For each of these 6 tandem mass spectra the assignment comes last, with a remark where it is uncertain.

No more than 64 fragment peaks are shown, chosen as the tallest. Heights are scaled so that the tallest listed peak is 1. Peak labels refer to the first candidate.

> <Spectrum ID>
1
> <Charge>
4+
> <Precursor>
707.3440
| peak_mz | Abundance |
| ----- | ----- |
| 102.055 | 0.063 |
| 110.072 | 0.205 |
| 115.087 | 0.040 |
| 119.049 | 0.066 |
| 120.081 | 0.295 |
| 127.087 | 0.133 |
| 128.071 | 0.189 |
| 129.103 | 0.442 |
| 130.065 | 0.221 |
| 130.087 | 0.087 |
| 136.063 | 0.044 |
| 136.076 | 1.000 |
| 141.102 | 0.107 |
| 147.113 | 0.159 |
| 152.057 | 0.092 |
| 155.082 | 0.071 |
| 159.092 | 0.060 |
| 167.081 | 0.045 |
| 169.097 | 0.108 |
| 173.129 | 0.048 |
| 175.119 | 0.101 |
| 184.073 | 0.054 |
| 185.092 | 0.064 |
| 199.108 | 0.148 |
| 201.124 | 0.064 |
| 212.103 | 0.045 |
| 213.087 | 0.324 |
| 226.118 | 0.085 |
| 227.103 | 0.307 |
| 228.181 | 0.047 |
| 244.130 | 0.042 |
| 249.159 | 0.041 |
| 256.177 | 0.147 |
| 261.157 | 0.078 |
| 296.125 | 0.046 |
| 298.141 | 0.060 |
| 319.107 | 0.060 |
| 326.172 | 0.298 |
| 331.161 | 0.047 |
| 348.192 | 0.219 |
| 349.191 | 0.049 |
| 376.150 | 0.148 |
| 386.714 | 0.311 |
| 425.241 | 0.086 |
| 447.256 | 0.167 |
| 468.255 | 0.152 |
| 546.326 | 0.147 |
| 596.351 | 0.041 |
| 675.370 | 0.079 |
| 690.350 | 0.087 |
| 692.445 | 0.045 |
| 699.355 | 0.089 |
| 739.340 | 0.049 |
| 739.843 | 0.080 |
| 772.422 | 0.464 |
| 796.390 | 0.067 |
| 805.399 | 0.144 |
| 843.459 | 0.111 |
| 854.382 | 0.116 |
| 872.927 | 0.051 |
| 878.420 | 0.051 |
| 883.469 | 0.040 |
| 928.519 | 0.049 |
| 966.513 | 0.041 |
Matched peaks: 147.113 y1+ | 261.157 y2+ | 348.192 y3+ | 447.256 y4+ | 546.326 y5+ | 675.370 y6+ | 772.422 y7+ | 386.714 y7++ | 843.459 y8+ | 256.177 b2+ | 468.255 b4+ | 596.351 b5+ | 854.382 b14++ | 129.103 y1-H2O+ | 130.087 y1-NH3+ | 244.130 y2-NH3+ | 331.161 y3-NH3+ | 872.927 y16-H3PO4++ | 120.081 b2-NH3++ | 226.118 b4-NH3++ | 966.513 b8-H2O+ | 699.355 b12-H3PO4++ | 739.340 b12-H2O++ | 805.399 b14-H3PO4++ | 228.181 a2+ | 141.102 AP-CO internal | 169.097 AP internal | 185.092 PD-CO internal | 199.108 PE-CO internal | 213.087 PD internal | 227.103 PE internal | 298.141 APE internal | 326.172 PEV internal | 376.150 PDY internal | 425.241 PEVV internal | 102.055 Imm-E | 136.076 Imm-Y | 159.092 Imm-W | 739.843 b12-H2O++ 13C
Ranking:
#1 RVPDKTWTLC[Carbamidomethyl]GT[Phospho]PDYLAPEVVSNK, 70%
#2 RVPDKTWT[Phospho]LC[Carbamidomethyl]GTPDYLAPEVVSNK, 20%
#3 RVPDKT[Phospho]WTLC[Carbamidomethyl]GTPDYLAPEVVSNK, 5%

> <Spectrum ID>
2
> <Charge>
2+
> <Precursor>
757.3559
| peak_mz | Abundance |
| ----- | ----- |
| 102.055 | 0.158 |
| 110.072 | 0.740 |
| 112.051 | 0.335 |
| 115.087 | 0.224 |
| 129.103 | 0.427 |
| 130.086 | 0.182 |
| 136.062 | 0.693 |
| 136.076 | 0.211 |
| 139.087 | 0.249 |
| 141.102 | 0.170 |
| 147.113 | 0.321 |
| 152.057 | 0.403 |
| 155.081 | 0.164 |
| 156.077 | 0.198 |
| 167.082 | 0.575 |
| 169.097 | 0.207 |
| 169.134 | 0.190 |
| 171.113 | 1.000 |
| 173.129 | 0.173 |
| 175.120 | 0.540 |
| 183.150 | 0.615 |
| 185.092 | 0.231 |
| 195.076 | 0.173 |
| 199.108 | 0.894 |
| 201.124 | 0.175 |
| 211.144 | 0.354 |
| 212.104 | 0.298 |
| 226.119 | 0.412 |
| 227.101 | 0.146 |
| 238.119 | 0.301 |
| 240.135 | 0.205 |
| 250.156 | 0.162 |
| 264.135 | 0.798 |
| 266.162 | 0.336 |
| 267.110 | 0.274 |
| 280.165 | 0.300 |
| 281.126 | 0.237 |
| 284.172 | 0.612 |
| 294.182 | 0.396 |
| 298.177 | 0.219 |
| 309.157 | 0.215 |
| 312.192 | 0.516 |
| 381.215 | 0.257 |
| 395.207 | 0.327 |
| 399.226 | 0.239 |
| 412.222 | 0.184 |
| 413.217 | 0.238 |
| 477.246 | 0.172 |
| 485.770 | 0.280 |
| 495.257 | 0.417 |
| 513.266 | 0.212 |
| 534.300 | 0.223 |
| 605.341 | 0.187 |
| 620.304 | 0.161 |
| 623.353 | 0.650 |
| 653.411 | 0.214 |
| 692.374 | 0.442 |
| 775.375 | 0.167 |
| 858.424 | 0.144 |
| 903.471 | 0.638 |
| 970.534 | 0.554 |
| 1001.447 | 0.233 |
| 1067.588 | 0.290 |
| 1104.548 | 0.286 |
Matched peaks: 147.113 y1+ | 284.172 y2+ | 413.217 y3+ | 623.353 y5+ | 1001.447 y8+ | 199.108 b2+ | 312.192 b3+ | 399.226 b4+ | 513.266 b5+ | 129.103 y1-H2O+ | 130.086 y1-NH3+ | 266.162 y2-H2O+ | 395.207 y3-H2O+ | 605.341 y5-H2O+ | 692.374 y6-H3PO4+ | 903.471 y8-H3PO4+ | 1104.548 y10-H3PO4+ | 294.182 b3-H2O+ | 381.215 b4-H2O+ | 495.257 b5-H2O+ | 171.113 a2+ | 173.129 LS-CO internal | 183.150 PL-CO internal | 201.124 LS internal | 211.144 PL internal | 212.104 NP internal | 267.110 EH internal | 280.165 PLS-H2O internal | 298.177 PLS internal | 412.222 PLSN internal | 477.246 PIEH internal | 102.055 Imm-E | 110.072 Imm-H
Ranking:
#1 TPLSNPNS[Phospho]PIEHK, 99%
Mods: phosphorylation on S8; Theoretical neutral mass: 1512.6974 Da; Bond coverage: 8 of 12

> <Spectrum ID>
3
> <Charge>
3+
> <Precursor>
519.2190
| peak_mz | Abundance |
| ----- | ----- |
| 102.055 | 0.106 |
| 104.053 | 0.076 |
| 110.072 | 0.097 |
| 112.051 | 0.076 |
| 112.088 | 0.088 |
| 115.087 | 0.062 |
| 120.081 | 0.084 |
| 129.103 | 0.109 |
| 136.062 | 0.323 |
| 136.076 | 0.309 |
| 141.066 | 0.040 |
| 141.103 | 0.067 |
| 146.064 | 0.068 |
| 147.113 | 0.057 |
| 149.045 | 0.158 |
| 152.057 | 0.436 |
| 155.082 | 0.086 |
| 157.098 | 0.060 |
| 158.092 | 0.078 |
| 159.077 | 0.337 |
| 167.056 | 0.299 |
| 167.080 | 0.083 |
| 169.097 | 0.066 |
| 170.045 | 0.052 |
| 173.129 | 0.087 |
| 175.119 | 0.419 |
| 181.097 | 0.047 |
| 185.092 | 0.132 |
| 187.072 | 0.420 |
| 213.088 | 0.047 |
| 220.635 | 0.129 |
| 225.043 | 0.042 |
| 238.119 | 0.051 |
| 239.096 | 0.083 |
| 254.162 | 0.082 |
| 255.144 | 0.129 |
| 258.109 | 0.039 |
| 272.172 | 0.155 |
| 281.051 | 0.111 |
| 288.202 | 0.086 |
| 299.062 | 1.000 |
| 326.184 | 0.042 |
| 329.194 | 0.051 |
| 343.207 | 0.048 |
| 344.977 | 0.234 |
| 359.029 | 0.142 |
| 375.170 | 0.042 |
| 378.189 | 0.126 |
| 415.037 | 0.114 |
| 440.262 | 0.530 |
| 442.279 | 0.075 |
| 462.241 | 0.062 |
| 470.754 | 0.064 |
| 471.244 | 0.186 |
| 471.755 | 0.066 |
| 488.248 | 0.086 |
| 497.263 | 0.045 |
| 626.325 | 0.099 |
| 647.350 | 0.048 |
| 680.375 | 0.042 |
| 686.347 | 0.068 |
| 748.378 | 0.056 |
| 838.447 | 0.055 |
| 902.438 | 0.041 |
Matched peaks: 175.119 y1+ | 272.172 y2+ | 343.207 y3+ | 440.262 y4+ | 220.635 y4++ | 626.325 y6+ | 187.072 b2+ | 258.109 b3+ | 158.092 y1-NH3+ | 254.162 y2-H2O+ | 255.144 y2-NH3+ | 326.184 y3-NH3+ | 159.077 a2+ | 102.055 Imm-E | 112.088 Imm-R-NH3 | 136.076 Imm-Y
Ranking:
#1 DAAPGTSS[Phospho]YGEPAPR, 35%
#2 DAAPGTS[Phospho]SYGEPAPR, 30%
#3 DAAPGT[Phospho]SSYGEPAPR, 15%
#4 DAAPGTSSY[Phospho]GEPAPR, 10%

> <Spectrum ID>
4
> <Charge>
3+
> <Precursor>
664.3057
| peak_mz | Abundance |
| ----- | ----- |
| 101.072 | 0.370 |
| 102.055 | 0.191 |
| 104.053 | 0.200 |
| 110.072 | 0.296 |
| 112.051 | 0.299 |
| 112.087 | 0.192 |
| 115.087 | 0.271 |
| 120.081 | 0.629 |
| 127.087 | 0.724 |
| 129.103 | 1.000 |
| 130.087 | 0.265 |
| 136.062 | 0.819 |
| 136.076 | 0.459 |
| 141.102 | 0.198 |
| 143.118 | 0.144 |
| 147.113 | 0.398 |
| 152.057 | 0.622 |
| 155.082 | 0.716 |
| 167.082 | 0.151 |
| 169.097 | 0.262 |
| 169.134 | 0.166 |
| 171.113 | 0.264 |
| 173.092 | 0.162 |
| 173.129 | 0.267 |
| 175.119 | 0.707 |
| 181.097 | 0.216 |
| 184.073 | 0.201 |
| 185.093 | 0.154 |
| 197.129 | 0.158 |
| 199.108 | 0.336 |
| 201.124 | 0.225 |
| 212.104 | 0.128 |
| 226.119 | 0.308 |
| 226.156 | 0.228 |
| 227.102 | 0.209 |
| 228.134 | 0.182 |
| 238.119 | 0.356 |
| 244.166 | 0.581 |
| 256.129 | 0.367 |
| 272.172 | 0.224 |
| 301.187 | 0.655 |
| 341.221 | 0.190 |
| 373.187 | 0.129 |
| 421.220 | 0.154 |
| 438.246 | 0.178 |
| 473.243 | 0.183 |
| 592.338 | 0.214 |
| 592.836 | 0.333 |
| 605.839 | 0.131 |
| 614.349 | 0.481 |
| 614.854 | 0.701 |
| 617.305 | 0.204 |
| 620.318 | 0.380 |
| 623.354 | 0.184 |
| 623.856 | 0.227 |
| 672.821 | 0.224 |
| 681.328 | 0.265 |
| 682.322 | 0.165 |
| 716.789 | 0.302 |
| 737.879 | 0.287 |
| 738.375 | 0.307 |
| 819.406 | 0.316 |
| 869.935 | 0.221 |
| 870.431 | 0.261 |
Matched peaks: 175.119 y1+ | 473.243 y5+ | 620.318 y6+ | 155.082 b2+ | 256.129 b3+ | 617.305 y12-H3PO4++ | 681.328 y13-H3PO4++ | 737.879 y14-H3PO4++ | 819.406 y15-H3PO4++ | 869.935 y16-H3PO4++ | 238.119 b3-H2O+ | 127.087 a2+ | 228.134 a3+ | 212.104 GGP internal | 101.072 Imm-Q | 112.087 Imm-R-NH3 | 120.081 Imm-F | 136.076 Imm-Y | 738.375 y14-H3PO4++ 13C | 870.431 y16-H3PO4++ 13C
Ranking:
#1 GPTYIQS[Phospho]VSRSDFGGPSR, 50%
#2 GPTYIQSVSRS[Phospho]DFGGPSR, 25%
#3 GPTYIQSVS[Phospho]RSDFGGPSR, 15%

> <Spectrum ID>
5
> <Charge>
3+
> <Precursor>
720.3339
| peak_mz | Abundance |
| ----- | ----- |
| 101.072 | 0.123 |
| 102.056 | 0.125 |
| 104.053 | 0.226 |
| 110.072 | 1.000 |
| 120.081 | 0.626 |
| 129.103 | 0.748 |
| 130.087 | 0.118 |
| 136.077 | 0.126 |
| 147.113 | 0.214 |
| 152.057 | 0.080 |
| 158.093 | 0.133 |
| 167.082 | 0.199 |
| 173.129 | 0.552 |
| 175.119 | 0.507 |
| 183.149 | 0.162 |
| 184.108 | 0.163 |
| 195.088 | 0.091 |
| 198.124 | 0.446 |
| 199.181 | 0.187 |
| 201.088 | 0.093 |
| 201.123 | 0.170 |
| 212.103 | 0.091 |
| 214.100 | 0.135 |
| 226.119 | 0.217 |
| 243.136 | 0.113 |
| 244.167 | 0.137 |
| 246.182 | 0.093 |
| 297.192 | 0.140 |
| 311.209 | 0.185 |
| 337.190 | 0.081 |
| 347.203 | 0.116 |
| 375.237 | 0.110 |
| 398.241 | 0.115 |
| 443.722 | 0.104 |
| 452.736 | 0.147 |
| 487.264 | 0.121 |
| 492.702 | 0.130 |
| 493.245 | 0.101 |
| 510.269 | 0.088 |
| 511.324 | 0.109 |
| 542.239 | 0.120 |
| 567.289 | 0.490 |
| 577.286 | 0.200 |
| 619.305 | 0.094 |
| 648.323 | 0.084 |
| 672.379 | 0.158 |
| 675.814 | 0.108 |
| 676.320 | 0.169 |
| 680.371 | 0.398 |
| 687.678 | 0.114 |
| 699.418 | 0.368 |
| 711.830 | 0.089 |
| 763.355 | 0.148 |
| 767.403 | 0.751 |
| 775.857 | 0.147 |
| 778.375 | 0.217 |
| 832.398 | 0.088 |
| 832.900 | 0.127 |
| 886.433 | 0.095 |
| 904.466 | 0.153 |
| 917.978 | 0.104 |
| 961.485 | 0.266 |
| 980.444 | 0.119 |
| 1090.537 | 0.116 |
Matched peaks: 175.119 y1+ | 347.203 y3+ | 510.269 y4+ | 567.289 y5+ | 680.371 y6+ | 767.403 y7+ | 904.466 y8+ | 452.736 y8++ | 961.485 y9+ | 1090.537 y10+ | 675.814 y12++ | 775.857 y14++ | 832.398 y15++ | 201.123 b2+ | 158.093 y1-NH3+ | 493.245 y4-NH3+ | 443.722 y8-H2O++ | 398.241 b4-H3PO4+ | 511.324 b5-H3PO4+ | 173.129 a2+ | 687.678 p-H3PO4+++ | 195.088 GH internal | 201.088 EA internal | 243.136 IE internal | 102.056 Imm-E | 104.053 Imm-M | 110.072 Imm-H | 136.077 Imm-Y | 676.320 y12++ 13C | 832.900 y15++ 13C
Ranking:
#1 TVS[Phospho]KIEAMEEGHSLGYATR, 95%
Mods: phosphorylation on S3; Theoretical neutral mass: 2157.9766 Da; Bond coverage: 13 of 18

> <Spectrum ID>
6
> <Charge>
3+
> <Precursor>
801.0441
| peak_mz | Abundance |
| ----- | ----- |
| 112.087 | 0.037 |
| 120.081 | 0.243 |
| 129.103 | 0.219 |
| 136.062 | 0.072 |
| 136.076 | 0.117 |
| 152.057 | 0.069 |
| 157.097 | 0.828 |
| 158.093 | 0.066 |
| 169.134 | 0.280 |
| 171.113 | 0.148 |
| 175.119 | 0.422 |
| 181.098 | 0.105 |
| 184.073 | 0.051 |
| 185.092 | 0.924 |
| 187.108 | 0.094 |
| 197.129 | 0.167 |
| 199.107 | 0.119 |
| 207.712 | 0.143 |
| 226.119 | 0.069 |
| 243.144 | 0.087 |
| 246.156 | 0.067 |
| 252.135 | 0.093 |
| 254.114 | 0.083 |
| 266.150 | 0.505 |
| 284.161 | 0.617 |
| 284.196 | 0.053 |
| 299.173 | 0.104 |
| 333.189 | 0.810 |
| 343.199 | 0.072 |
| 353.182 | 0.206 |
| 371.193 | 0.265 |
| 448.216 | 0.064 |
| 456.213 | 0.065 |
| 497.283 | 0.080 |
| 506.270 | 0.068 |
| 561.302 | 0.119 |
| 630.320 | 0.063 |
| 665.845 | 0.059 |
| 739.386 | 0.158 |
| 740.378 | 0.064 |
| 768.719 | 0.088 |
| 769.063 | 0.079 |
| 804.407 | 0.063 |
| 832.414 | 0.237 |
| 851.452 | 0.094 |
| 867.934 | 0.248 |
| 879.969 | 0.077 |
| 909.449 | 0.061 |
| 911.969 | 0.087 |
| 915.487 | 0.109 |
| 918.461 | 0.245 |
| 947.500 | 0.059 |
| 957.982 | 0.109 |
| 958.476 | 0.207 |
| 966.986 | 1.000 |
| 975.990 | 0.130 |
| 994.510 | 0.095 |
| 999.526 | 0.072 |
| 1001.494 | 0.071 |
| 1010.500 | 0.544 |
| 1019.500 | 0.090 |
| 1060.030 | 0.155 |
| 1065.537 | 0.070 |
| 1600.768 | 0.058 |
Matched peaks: 175.119 y1+ | 246.156 y2+ | 333.189 y3+ | 448.216 y4+ | 561.302 y5+ | 185.092 b2+ | 284.161 b3+ | 371.193 b4+ | 158.093 y1-NH3+ | 630.320 y6-H3PO4+ | 506.270 y9-H3PO4++ | 665.845 y12-H3PO4++ | 739.386 y13-H3PO4++ | 832.414 y15-H3PO4++ | 867.934 y16-H3PO4++ | 918.461 y17-H3PO4++ | 966.986 y18-H3PO4++ | 1010.500 y19-H3PO4++ | 1060.030 y20-H3PO4++ | 266.150 b3-H2O+ | 353.182 b4-H2O+ | 157.097 a2+ | 343.199 a4+ | 169.134 PV-CO internal | 171.113 PT-CO internal | 181.098 PT-H2O internal | 187.108 VS internal | 197.129 PV internal | 199.107 PT internal | 456.213 PTAGE internal | 112.087 Imm-R-NH3 | 120.081 Imm-F
Ranking:
#1 SPVSPTAGEFTFAPRQS[Phospho]LDSAR, 98%
Mods: phosphorylation on S17; Theoretical neutral mass: 2400.1111 Da; Bond coverage: 8 of 21

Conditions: organism=Neurospora crassa. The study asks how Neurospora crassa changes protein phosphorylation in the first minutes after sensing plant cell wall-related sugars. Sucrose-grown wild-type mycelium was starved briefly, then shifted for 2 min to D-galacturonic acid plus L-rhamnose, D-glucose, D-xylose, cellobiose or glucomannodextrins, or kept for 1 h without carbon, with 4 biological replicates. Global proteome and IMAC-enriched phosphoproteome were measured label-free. Cleavage enzyme: trypsin. Spectra from Q Exactive.